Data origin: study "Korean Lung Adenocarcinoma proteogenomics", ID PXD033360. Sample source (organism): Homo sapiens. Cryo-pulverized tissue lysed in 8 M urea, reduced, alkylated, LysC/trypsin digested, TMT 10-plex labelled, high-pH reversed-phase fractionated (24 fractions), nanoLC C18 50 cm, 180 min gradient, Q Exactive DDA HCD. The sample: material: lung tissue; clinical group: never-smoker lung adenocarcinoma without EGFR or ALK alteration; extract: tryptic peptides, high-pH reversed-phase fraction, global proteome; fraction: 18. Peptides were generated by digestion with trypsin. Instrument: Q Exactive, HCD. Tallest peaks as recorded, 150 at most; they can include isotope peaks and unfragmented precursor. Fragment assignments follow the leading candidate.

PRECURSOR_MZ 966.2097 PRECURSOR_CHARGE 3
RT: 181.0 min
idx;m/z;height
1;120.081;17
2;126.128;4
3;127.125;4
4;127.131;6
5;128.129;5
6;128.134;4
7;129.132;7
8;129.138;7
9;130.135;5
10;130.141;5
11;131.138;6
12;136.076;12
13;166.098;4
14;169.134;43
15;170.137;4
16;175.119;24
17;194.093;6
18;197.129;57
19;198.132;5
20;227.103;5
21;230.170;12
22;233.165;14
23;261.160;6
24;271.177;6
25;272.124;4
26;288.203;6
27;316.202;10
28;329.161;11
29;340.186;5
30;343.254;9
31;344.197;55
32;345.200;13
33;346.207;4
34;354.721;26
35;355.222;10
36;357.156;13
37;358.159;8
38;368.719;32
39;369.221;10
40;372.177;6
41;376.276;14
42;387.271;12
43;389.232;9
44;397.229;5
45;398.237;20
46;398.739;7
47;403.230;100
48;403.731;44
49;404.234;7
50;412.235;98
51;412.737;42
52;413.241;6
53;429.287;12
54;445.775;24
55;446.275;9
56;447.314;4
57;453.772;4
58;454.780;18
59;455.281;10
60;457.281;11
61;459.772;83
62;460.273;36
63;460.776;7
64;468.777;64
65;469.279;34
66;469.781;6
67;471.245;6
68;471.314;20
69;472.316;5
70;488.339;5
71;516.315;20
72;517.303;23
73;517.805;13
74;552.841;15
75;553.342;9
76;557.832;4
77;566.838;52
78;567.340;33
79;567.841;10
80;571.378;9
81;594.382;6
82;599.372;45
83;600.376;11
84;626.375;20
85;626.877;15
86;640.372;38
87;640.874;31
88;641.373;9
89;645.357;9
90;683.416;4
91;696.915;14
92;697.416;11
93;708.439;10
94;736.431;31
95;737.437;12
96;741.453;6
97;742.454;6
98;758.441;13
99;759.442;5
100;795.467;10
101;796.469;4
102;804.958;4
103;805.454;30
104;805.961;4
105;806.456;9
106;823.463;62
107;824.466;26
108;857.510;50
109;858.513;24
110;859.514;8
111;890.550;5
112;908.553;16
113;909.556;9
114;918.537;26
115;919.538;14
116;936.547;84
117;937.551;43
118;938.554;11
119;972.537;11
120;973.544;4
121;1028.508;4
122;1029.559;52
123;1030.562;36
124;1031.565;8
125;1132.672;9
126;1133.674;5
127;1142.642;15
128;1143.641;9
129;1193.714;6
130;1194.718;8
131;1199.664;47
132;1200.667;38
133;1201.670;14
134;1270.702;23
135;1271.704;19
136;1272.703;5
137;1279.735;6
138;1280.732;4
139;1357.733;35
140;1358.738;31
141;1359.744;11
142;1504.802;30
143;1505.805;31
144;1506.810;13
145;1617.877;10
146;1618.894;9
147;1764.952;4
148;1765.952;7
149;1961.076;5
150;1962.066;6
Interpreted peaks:
ion	m/z
y1 +R	175.119
y2 +I	288.203
y3 +V	387.271
y4 +E	516.315
y5 +E	645.357
y6 +L	758.441
y7 +V	857.510
y8 +D	972.537
y9 +G	1029.559
y10 +I	1142.642
y11 +G	1199.664
y12 +A	1270.702
y13 +S	1357.733
y14 +F	1504.802
y15 +I	1617.877
y16 +F	1764.952
y18 +PV	1961.076
b1 +[TMT6plex]-L	343.254
b2 +Q	471.314
b3 +Q	599.372
b4 +H	736.431
b4 2+	368.719
b5 +S	823.463
b5 2+	412.235
b6 +I	936.547
b6 2+	468.777
b7 2+ +P	517.303
b8 +V	1132.672
b8 2+	566.838
b9 +F	1279.735
b9 2+	640.372
b10 2+ +I	696.915
y2-NH3	271.177
b5-H2O	805.454
b5-H2O 2+	403.230
b6-H2O	918.537
b6-H2O 2+	459.772
b8-H2O 2+	557.832
b12-H2O 2+	804.958
a3	571.378
a4	708.439
a5	795.467
a6	908.553
int(PV-CO)	169.134
int(PV)	197.129
int(FI-CO)	233.165
int(FI)	261.160
int(GDV)	272.124
int(PVF)	344.197
int(EEV)	358.159
int(LEE)	372.177
int(IPVF)	457.281
int(VLEE)	471.245
imm F	120.081
tag ion	230.170
reporter	126.128
reporter	127.125
reporter	127.131
reporter	128.129
reporter	128.134
reporter	129.132
reporter	129.138
reporter	130.135
reporter	130.141
reporter	131.138
int(PV-CO) isotope	170.137
int(PV) isotope	198.132
int(PVF) isotope	345.200
int(PVF) 2nd isotope	346.207
b4 2+ isotope	369.221
b5-H2O 2+ isotope	403.731
b5-H2O 2+ 2nd isotope	404.234
b5 2+ isotope	412.737
b5 2+ 2nd isotope	413.241
b6-H2O 2+ isotope	460.273
b6-H2O 2+ 2nd isotope	460.776
b6 2+ isotope	469.279
b6 2+ 2nd isotope	469.781
b2 isotope	472.316
b7 2+ isotope	517.805
b8 2+ isotope	567.340
b8 2+ 2nd isotope	567.841
b3 isotope	600.376
b9 2+ isotope	640.874
b9 2+ 2nd isotope	641.373
b10 2+ isotope	697.416
b4 isotope	737.437
y6 isotope	759.442
a5 isotope	796.469
b5-H2O isotope	806.456
b5 isotope	824.466
y7 isotope	858.513
y7 2nd isotope	859.514
a6 isotope	909.556
b6-H2O isotope	919.538
b6 isotope	937.551
b6 2nd isotope	938.554
y8 isotope	973.544
y9 isotope	1030.562
y9 2nd isotope	1031.565
b8 isotope	1133.674
y10 isotope	1143.641
y11 isotope	1200.667
y11 2nd isotope	1201.670
y12 isotope	1271.704
y12 2nd isotope	1272.703
b9 isotope	1280.732
y13 isotope	1358.738
y13 2nd isotope	1359.744
y14 isotope	1505.805
y14 2nd isotope	1506.810
y15 isotope	1618.894
y16 isotope	1765.952
y18 isotope	1962.066
Call: [TMT6plex]-LQQHSIPVFIFSAGIGDVLEEVIR
Reliability: 0.99
Elemental formula: C131[13C]4H215N32[15N]O37
Theoretical neutral mass: 2895.6061 Da
Mass error: +0.4 ppm
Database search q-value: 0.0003